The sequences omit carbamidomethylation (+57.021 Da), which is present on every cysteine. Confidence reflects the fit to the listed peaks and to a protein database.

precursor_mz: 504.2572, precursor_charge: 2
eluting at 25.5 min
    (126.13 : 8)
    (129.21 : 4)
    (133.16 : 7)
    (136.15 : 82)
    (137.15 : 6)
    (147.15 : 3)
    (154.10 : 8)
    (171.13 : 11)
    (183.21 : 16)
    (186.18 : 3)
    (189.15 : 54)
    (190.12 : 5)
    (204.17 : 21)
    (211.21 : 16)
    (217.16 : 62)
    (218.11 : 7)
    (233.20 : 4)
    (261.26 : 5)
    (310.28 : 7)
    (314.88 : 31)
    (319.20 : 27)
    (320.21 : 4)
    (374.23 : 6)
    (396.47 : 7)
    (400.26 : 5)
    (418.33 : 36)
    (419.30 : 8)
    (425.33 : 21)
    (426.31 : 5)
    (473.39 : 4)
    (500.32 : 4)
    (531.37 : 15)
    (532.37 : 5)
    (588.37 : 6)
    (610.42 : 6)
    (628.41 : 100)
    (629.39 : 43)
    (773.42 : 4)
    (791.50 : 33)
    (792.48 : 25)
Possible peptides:
- SEYPIVDGK	very high, 99%
Mods: none
Elemental formula: C45H70N10O16
Intensity explained: 76%
Observed mass: 1006.500 Da
Termini: one end was not made by the enzyme
Peak labels:
y1-H2O	129.21
imm Y	136.15
y1	147.15
y2-H2O	186.18
a2	189.15
y2	204.17
b2	217.16
y6^2	314.88
y3	319.20
y7^2	396.47
y4-H2O	400.26
y4	418.33
y4 13C	419.30
y5	531.37
y5 13C	532.37
y6-H2O	610.42
y6	628.41
y6 13C	629.39
y7-H2O	773.42
y7	791.50

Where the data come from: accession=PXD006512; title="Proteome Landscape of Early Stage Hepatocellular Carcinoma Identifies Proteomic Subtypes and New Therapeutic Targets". Sample from Homo sapiens. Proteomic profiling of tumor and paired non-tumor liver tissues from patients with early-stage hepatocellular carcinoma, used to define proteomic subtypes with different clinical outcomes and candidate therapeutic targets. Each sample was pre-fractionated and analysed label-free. Enzymatic digestion was performed using trypsin. Instrument: Orbitrap Fusion, HCD. Fragments were measured at unit resolution, so match them within 0.5 m/z.